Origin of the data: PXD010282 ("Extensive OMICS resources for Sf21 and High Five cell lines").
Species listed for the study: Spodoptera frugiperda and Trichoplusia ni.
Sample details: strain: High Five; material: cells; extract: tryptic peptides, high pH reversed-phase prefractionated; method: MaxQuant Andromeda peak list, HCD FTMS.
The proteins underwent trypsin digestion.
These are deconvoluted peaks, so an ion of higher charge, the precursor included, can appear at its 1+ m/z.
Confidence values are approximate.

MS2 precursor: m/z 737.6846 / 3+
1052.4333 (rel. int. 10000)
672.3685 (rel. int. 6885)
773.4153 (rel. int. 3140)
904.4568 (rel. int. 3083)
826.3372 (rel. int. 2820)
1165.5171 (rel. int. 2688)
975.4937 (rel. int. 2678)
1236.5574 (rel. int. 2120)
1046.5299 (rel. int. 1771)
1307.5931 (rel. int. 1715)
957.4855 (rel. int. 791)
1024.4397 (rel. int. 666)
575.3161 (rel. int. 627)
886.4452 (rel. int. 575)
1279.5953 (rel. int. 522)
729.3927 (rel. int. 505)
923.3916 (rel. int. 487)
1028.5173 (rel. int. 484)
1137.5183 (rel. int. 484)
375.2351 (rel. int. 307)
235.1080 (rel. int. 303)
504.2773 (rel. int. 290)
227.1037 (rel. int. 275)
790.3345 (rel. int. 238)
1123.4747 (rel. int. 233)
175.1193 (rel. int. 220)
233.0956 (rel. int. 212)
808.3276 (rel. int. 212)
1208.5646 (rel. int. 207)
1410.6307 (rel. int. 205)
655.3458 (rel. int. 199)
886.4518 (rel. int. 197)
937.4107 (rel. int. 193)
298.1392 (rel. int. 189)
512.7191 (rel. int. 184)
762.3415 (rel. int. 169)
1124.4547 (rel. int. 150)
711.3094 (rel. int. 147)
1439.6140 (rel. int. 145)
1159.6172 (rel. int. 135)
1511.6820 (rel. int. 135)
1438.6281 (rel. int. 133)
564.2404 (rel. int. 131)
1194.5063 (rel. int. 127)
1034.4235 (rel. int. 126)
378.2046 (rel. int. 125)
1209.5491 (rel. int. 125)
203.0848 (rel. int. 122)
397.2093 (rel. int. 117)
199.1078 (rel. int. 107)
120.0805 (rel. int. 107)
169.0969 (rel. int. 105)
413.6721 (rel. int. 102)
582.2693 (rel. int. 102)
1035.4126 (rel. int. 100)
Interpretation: DFYREDPEIAAMTPAEVTR (confidence 99%)
PTMs: none
Elemental formula: C96H147N25O33S
Theoretical neutral mass: 2210.0314 Da
Precursor mass error: +0.3 ppm
Intensity explained: 95%
Backbone bonds with an ion: 14 of 18
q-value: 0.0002
From protein: RNA helicase (LOC113499171, A0A7E5W479)
Protein positions: 208-226
Taxon: Trichoplusia ni
Measured neutral mass: 2210.032 Da
Order not shown by the fragments: D1-R4, V17-T18
Fragment assignments: {"imm. F": 120.0805, "PA internal": 169.0969, "y1": 175.1193, "TP internal": 199.1078, "AM internal": 203.0848, "PE internal": 227.1037, "MT internal": 233.0956, "a2": 235.1080, "PAE internal": 298.1392, "y3": 375.2351, "y7-H2O^2+": 378.2046, "PAEV internal": 397.2093, "b6^2+": 413.6721, "y4": 504.2773, "YRED internal": 564.2404, "y5": 575.3161, "b4": 582.2693, "y6-NH3": 655.3458, "y6": 672.3685, "b5": 711.3094, "y7": 773.4153, "b6-H2O": 808.3276, "b6": 826.3372, "y8-H2O": 886.4452, "y8": 904.4568, "b7": 923.3916, "y9-H2O": 957.4855, "y9": 975.4937, "a8": 1024.4397, "y10-H2O": 1028.5173, "b8-H2O": 1034.4235, "b8-NH3": 1035.4126, "y10": 1046.5299, "b8": 1052.4333, "a9": 1137.5183, "y11": 1159.6172, "b9": 1165.5171, "a10": 1208.5646, "b10": 1236.5574, "a11": 1279.5953, "b11": 1307.5931, "a12": 1410.6307, "b12": 1438.6281}